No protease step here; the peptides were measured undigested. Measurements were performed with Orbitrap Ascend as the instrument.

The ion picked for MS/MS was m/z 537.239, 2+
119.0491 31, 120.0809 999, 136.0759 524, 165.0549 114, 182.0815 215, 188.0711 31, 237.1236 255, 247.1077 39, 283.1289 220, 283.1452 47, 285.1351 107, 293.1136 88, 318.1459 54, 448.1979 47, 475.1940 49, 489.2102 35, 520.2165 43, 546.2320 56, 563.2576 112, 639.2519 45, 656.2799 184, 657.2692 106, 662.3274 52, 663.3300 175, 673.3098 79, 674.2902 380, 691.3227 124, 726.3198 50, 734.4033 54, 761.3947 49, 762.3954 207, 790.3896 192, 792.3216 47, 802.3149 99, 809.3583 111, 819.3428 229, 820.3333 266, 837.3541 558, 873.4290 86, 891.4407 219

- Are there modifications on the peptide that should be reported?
  Modifications to report: none.

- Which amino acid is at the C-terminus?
  Alanine (A).

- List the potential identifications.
  GPYGGGGQYFA
Est. probability: 0.99

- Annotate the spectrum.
  237.1236 y2 +FA | 318.1459 b3 +GPY | 489.2102 b6 +GGG | 546.2320 b7 +G | 674.2902 b8 +Q | 837.3541 b9 +Y | 656.2799 b8-H2O | 657.2692 b8-NH3 | 819.3428 b9-H2O | 820.3333 b9-NH3 | 809.3583 a9 | 120.0809 F immonium | 136.0759 Y immonium

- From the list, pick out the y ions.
  y2.

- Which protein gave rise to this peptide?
  Heterogeneous nuclear ribonucleoprotein A1 (HNRNPA1, P09651), residues 339 to 349; number of other genes with the same peptide: 1.

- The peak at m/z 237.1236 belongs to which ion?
  m/z 237.1236 is due to y2, that is, the last 2 residues (FA), charge 1+.